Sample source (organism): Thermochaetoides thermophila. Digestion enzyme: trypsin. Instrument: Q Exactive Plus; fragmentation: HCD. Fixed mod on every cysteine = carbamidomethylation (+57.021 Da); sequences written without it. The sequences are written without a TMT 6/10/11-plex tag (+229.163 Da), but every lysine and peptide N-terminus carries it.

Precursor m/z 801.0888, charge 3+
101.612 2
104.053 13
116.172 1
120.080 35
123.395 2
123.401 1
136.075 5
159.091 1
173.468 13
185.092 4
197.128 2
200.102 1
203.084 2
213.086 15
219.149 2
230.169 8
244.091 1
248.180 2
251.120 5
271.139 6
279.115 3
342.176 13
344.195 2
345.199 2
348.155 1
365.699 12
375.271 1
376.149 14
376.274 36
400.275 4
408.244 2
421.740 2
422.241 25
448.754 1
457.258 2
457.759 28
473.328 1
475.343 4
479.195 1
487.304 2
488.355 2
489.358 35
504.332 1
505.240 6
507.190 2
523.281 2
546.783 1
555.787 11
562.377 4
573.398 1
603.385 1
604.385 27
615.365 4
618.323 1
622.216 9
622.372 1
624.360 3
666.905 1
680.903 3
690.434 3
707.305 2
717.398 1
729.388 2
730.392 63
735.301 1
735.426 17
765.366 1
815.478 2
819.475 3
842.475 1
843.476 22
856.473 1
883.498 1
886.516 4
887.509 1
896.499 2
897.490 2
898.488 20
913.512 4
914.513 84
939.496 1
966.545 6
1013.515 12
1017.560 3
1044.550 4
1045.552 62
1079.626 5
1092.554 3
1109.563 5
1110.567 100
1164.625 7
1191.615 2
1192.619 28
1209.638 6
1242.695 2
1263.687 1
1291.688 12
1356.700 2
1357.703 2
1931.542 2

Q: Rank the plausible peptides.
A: GISQDLAMFVPDYMDIK - 99%

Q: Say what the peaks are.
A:
* 104.053 = imm(M)
* 120.080 = imm(F)
* 136.075 = imm(Y)
* 185.092 = internal PD-CO
* 197.128 = internal VP
* 203.084 = internal AM
* 213.086 = internal PD
* 230.169 = intact tag
* 244.091 = internal QD
* 251.120 = internal MF-CO
* 279.115 = internal MF
* 344.195 = internal FVP
* 376.149 = internal PDY
* 376.274 = y1
* 400.275 = b2
* 487.304 = b3
* 489.358 = y2
* 507.190 = internal PDYM
* 546.783 = y7-H2O++
* 555.787 = y7++
* 604.385 = y3
* 615.365 = b4
* 622.216 = internal PDYMD
* 730.392 = b5
* 735.301 = internal PDYMDI
* 735.426 = y4
* 815.478 = a6
* 843.476 = b6
* 886.516 = a7
* 896.499 = b7-H2O
* 897.490 = b7-NH3
* 898.488 = y5
* 914.513 = b7
* 1013.515 = y6
* 1017.560 = a8
* 1045.552 = b8
* 1092.554 = y7-H2O
* 1110.567 = y7
* 1164.625 = a9
* 1191.615 = y8-H2O
* 1192.619 = b9
* 1209.638 = y8
* 1263.687 = a10
* 1291.688 = b10
* 1356.700 = y9
* 1357.703 = y9 iso1

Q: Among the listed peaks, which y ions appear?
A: y1, y2, y3, y4, y5, y6, y7, y8 and y9.

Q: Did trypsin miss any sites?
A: Count: 0.

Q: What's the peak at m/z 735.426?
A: m/z 735.426 is labelled y4, which refers to the last 4 residues (MDIK), charge 1+.